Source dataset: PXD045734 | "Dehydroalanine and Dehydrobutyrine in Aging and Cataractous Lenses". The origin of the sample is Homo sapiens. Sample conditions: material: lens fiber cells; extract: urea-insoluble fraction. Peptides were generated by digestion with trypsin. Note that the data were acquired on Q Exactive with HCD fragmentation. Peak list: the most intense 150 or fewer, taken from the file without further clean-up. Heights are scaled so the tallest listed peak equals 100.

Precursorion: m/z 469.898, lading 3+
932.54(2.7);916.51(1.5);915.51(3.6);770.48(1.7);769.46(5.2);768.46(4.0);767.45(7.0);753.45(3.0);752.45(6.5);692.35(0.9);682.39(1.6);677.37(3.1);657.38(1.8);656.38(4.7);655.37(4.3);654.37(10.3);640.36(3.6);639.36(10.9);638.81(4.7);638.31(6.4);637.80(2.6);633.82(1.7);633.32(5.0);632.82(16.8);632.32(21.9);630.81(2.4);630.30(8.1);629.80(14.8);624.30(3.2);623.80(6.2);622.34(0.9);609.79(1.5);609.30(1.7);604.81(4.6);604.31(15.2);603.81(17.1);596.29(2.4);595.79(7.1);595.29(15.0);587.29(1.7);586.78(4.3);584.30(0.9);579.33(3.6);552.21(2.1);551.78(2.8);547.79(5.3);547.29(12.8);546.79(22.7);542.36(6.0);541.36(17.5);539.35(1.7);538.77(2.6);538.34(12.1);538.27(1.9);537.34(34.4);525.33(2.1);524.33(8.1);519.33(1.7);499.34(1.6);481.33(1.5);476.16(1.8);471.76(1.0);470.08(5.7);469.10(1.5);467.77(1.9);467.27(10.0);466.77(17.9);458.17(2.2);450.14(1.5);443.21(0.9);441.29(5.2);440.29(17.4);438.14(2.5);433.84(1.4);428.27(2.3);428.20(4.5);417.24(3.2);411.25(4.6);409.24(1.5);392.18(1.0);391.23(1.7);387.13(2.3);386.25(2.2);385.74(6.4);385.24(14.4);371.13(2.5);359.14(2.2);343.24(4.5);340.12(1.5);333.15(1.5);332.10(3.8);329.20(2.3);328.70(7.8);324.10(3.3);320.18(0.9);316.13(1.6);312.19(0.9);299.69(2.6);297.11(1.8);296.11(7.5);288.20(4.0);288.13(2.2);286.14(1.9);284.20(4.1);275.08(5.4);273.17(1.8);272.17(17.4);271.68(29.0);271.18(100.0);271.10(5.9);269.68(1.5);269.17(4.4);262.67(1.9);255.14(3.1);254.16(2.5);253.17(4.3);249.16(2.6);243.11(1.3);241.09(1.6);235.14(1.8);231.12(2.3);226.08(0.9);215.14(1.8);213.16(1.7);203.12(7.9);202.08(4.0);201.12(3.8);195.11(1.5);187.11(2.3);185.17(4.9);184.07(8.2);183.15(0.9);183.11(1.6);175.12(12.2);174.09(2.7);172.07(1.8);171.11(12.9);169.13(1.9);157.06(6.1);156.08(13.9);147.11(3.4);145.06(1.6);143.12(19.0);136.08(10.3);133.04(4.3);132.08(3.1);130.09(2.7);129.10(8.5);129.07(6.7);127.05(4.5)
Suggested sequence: [+57.0215]-SGNC[+57.0215]YLDIRPR
P(correct): 90%
Could also be: -
Cleavages seen: 10 of 10
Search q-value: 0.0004
Protein match: Fibrillin-1 (FBN1, P35555)
Residues: 1531-1541
Precursor neutral mass: 1406.672 Da
Matched peaks:
mz,ion
271.18,y4²⁺
271.68,y4²⁺ 13C
546.79,y8²⁺
632.32,y10²⁺
466.77,y7²⁺
541.36,y4
272.17,y2
603.81,y9²⁺
632.82,y10²⁺ 13C
604.31,y9²⁺ 13C
595.29,y9-NH3²⁺
385.24,y6²⁺
547.29,y8²⁺ 13C
175.12,y1
639.36,y5-NH3
136.08,Y immonium
467.27,y7²⁺ 13C
184.07,b2-H2O
524.33,y4-NH3
328.70,y5²⁺
296.11,internal C[+57.0215]Y-CO
595.79,y9-NH3²⁺ 13C
752.45,y6-NH3
385.74,y6²⁺ 13C
623.80,y10-NH3²⁺
542.36,y4 13C
275.08,internal NC[+57.0215]
547.79,y8²⁺ 13C2
769.46,y6
633.32,y10²⁺ 13C2
656.38,y5
604.81,y9²⁺ 13C2
411.25,y3-NH3
133.04,C(cam) immonium
202.08,b2
332.10,internal GNC[+57.0215]
640.36,y5-NH3 13C
915.51,y7-NH3
324.10,internal C[+57.0215]Y
624.30,y10-NH3²⁺ 13C
255.14,y2-NH3
753.45,y6-NH3 13C
174.09,a2
932.54,y7
254.16,y2-H2O
438.14,internal NC[+57.0215]Y
596.29,y9-NH3²⁺ 13C2
428.27,y3
329.20,y5²⁺ 13C
288.13,a3
552.21,internal C[+57.0215]YLD
525.33,y4-NH3 13C
467.77,y7²⁺ 13C2
262.67,y4-NH3²⁺
538.27,y8-NH3²⁺
476.16,b4
273.17,y2 13C
657.38,y5 13C
297.11,internal C[+57.0215]Y-CO 13C
172.07,internal GN
633.82,y10²⁺ 13C3
316.13,b3
145.06,b1
916.51,y7-NH3 13C
392.18,internal YLD
320.18,y5-NH3²⁺